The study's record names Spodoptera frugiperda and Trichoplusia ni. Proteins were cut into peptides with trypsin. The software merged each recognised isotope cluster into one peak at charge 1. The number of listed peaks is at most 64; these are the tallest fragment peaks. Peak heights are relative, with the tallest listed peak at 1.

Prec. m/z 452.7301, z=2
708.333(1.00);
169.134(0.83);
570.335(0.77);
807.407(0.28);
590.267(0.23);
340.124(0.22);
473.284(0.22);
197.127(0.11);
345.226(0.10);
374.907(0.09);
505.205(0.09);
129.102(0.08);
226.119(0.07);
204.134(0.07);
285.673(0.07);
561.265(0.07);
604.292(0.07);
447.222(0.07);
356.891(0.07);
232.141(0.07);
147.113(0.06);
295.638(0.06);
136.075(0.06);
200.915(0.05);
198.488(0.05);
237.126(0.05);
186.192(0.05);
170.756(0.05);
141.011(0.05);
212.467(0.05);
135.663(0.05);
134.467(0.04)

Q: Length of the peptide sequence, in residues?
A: Its length is 8 residues.

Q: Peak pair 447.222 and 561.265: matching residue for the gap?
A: The separation is 114.043, consistent with asparagine (N) at residue mass 114.043.

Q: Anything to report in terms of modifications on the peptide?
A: The answer is no.

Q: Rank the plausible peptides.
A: PVFNNEGK (prob. 99%)

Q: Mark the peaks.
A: 129.102 = y1-H2O; 147.113 = y1; 169.134 = a2; 197.127 = b2; 204.134 = y2; 447.222 = y4; 505.205 = int FNNE; 561.265 = y5; 708.333 = y6; 807.407 = y7

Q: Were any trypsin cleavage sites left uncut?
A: None.

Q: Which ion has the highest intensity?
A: m/z 708.333 = y6; the last 6 residues (FNNEGK), charge 1+.

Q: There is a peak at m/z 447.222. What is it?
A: The ion y4 gives the peak at m/z 447.222; it corresponds to the last 4 residues (NEGK), charge 1+.

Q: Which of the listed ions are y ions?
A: y1, y2, y4, y5, y6 and y7.